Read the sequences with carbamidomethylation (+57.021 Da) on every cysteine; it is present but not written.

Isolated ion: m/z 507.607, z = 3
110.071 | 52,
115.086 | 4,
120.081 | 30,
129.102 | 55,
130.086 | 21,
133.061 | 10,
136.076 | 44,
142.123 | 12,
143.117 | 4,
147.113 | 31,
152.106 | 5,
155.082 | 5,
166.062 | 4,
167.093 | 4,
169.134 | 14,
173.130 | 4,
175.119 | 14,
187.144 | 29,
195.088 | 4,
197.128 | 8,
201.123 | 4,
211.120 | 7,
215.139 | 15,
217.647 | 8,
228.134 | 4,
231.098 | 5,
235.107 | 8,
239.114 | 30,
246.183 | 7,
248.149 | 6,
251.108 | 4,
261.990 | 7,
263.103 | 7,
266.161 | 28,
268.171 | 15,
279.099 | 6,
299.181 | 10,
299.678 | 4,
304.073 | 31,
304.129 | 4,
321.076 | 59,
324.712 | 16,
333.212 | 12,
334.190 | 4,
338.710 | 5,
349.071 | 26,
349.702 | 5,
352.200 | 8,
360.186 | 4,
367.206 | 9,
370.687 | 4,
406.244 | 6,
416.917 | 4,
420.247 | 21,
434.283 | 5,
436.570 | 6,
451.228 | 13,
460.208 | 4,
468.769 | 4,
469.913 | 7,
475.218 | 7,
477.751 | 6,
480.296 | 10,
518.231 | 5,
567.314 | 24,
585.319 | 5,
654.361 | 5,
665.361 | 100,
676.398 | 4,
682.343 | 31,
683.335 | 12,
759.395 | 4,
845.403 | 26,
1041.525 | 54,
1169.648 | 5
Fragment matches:
* 129.102 = y1-H2O
* 1041.525 = y9
* 110.071 = imm. H
* 136.076 = imm. Y
* 682.343 = y6
* 147.113 = y1
* 239.114 = internal TH
* 120.081 = imm. F
* 187.144 = a2
* 266.161 = internal HK
* 845.403 = y7
* 567.314 = y5
* 420.247 = y4
* 130.086 = y1-NH3
* 215.139 = b2
* 333.212 = y3
* 480.296 = b4
* 367.206 = internal THK
* 197.128 = b2-H2O
* 235.107 = internal FS
* 352.200 = b3
* 475.218 = internal PVYD
* 211.120 = internal TH-CO
* 469.913 = y12+++
* 246.183 = y2
* 263.103 = internal DF
* 477.751 = b8++
* 279.099 = internal YD
* 585.319 = y10++
* 338.710 = b6++
* 334.190 = b3-H2O
Likeliest peptide: LTHKPVYDFSSVK
ID confidence: confident
Elemental formula: C71H109N17O20; Monoisotopic mass: 1519.8035 Da; Backbone bonds with an ion: 11 of 12; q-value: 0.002; Observed mass: 1519.799 Da; Specificity: one end was not made by the enzyme; Order taken from the database: P5-V6

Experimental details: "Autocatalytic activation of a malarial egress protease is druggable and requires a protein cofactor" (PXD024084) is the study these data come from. Sample origin: Plasmodium falciparum 3D7. The study examines how the malaria parasite egress protease SERA6 is activated at egress. Internally HA-tagged SERA6 (SERA6-mTAP) was immunoprecipitated from schizonts sampled over the course of egress. Coomassie-stained gel bands were analysed by peptide mapping to define the processed SERA6 species and co-purifying proteins. Schizont lysates were immunoprecipitated with anti-HA magnetic beads, separated by SDS-PAGE, and Coomassie bands were excised and digested in-gel with trypsin. Nano-LC on a C18 EasySpray column, DDA on an Orbitrap Fusion Lumos. The protein sample was treated with trypsin for digestion. Fragmentation was carried out by HCD, with Orbitrap Fusion Lumos as the instrument.